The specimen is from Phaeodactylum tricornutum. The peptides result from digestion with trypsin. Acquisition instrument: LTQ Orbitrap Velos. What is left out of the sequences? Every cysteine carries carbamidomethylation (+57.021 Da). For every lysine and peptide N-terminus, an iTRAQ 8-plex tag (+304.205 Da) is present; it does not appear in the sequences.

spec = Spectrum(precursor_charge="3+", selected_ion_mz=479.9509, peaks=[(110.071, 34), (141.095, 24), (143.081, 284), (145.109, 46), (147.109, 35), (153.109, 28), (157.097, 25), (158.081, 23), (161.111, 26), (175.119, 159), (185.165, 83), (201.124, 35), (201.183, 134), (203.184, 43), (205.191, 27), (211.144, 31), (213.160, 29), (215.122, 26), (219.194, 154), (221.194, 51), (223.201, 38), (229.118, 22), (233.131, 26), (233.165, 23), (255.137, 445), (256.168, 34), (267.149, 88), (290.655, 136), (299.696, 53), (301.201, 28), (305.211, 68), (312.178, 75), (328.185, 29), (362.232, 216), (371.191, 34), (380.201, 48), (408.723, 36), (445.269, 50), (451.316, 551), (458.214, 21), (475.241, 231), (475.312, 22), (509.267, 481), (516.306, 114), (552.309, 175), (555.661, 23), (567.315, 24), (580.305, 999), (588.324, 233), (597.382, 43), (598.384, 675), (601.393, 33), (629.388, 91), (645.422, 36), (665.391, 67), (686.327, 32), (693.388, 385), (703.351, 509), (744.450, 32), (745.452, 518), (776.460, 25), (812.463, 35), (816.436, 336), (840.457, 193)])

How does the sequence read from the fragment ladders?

Precursor m/z 479.9509 at 3+ works out to 1436.831 Da neutral mass.

The y ladder begins at 19.018 (water plus a proton) and is read from the C-terminus:
y1 451.316: +432.298 = K(+304.21)
y2 598.384: +147.068 = F
y3 745.452: +147.068 = F
The whole peptide (MH+) lies 692.39 above the last y ion, matching a gap of unknown composition

b series, read from the N-terminus, beginning at a proton (1.007):
b1 362.232: +361.225 = G with the terminal +304.21
b2 509.267: +147.035 = M(+15.99)
b3 580.305: +71.038 = A
b4 693.388: +113.083 = L/I
b5 840.457: +147.069 = F
Last b ion to MH+ minus water: 579.37 = a gap that could be F + K(+304.21)

Calculated mass 1436.831 Da; matched peptide GM[Oxidation]ALFFK. These steps cannot tell L from I.

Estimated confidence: near certain
Fragment matches: 580.305 [b_3] | 598.384 [y_2] | 451.316 [y_1] | 745.452 [y_3] | 509.267 [b_2] | 693.388 [b_4] | 362.232 [b_1] | 840.457 [b_5] | 552.309 [a_3] | 516.306 [b_3-CH4SO] | 629.388 [b_4-CH4SO] | 305.211 [whole tag] | 665.391 [a_4] | 299.696 [y_2^2] | 445.269 [b_2-CH4SO] | 812.463 [a_5] | 776.460 [b_5-CH4SO]